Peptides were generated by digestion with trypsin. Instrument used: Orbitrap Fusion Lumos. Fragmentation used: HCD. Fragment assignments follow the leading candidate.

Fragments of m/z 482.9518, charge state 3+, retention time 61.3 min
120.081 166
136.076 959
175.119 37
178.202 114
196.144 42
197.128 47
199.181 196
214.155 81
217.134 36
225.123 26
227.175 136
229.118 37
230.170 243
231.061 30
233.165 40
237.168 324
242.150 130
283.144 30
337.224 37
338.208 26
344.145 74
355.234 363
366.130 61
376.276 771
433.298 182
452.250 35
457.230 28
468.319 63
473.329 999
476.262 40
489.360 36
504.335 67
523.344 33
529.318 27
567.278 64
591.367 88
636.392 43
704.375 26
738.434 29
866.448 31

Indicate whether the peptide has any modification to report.
Yes. What should be reported: a TMT 6/10/11-plex tag on K10.

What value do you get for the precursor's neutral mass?
The value is 1445.834 Da, the product of (m/z − 1.00728) and 3.

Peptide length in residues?
10 residues long.

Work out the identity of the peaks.
y1 at 376.276, y2 at 473.329, y2^2+ at 237.168, y3 at 636.392, y5 at 866.448, b2 at 227.175, b3 at 355.234, b4 at 468.319, b3-H2O at 337.224, b3-NH3 at 338.208, a2 at 199.181, internal IQ-CO at 214.155, internal LD at 229.118, internal DD at 231.061, internal IQ at 242.150, internal LDD at 344.145, internal LLDD at 457.230, imm. Y at 136.076, tag ion at 230.170

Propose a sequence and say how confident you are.
IIQLLDDYPK(tmt) (high)

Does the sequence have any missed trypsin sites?
None were missed.